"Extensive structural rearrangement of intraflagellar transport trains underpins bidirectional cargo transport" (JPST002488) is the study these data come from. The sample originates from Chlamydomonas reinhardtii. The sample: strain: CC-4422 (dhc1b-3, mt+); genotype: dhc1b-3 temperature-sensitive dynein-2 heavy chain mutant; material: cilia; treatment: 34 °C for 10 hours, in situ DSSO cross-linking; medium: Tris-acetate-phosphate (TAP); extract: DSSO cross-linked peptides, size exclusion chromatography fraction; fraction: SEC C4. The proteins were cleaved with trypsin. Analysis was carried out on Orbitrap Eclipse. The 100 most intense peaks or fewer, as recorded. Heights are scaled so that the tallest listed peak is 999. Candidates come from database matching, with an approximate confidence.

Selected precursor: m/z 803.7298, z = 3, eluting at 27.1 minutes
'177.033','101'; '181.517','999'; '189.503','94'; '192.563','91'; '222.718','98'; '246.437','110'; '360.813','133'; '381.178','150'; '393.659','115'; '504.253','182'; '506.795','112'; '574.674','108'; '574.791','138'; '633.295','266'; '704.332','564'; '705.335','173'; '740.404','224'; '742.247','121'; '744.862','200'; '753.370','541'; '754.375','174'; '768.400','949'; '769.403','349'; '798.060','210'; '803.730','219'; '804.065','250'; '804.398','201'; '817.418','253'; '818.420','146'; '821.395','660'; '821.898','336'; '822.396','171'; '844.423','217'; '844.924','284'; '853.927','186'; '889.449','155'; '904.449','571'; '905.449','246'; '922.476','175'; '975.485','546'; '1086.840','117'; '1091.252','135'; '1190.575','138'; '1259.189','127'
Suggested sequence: RPSQEGLPGPEASQASLAESQGGR
Estimated confidence: 0.90
PTMs: none
Elemental formula: C98H161N33O38
Theoretical neutral mass: 2408.1680 Da
Explained intensity: 74%
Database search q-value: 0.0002
Neutral mass: 2408.168 Da
Order not shown by the fragments: R1-L7, P8-G9, P10-E11, S13-Q14, S20-R24
Marked peaks:
ion	m/z
internal-PGPE	381.178
y5	504.253
b11^2	574.791
y6	633.295
y7	704.332
y7 iso1	705.335
a7	740.404
b15-17^2	744.862
b15^2	753.370
b7	768.400
b7 iso1	769.403
precursor-17^3	798.060
precursor^3	803.730
precursor^3 iso1	804.065
precursor^3 iso2	804.398
y8	817.418
y8 iso1	818.420
y17^2	821.395
y17^2 iso1	821.898
y17^2 iso2	822.396
b17-18^2	844.423
b17-18^2 iso1	844.924
y9	904.449
y9 iso1	905.449
b9	922.476
y10	975.485
y12	1190.575